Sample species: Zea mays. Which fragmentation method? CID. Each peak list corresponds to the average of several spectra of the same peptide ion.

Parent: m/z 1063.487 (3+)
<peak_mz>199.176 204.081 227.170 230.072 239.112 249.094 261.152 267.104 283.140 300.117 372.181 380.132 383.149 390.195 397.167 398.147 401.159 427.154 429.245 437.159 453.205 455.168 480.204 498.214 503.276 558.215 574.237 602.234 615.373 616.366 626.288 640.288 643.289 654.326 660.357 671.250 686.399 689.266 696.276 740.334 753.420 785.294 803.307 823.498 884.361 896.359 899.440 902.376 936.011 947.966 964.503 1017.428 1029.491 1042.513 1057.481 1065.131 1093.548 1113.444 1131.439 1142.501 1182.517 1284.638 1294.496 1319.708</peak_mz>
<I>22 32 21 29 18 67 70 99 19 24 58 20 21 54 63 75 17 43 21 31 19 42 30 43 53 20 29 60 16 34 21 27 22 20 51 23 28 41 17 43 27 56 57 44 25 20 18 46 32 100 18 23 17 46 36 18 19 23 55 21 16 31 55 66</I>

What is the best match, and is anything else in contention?
1. EHMGFSNVNDYPPSDTLELSSDHLIENK | confident

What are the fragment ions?
199.176 int. LI-CO, 227.170 int. LI, 230.072 int. ND, 239.112 a2, 249.094 b2-H2O, 261.152 y2, 267.104 b2, 300.117 int. PSD, 372.181 y3-H2O, 380.132 b3-H2O, 390.195 y3, 397.167 int. PPSD, 398.147 b3, 401.159 int. PSDT, 427.154 int. SSDH, 437.159 b4-H2O, 453.205 int. SDHL, 455.168 b4, 498.214 int. PPSDT, 503.276 y4, 574.237 a5, 602.234 b5, 616.366 y5, 643.289 int. PSDTLE, 671.250 b6-H2O, 689.266 b6, 696.276 b12++, 753.420 y6, 785.294 b7-H2O, 803.307 b7, 884.361 b8-H2O, 896.359 b16++, 899.440 y16++, 902.376 b8, 947.966 y17++, 1017.428 b18++, 1029.491 y18++, 1042.513 y9, 1057.481 parent-H2O+++, 1113.444 b10-H2O, 1131.439 b10, 1284.638 y11, 1294.496 b11

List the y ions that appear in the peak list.
y2, y3, y4, y5, y6, y9, y11, y16, y17 and y18.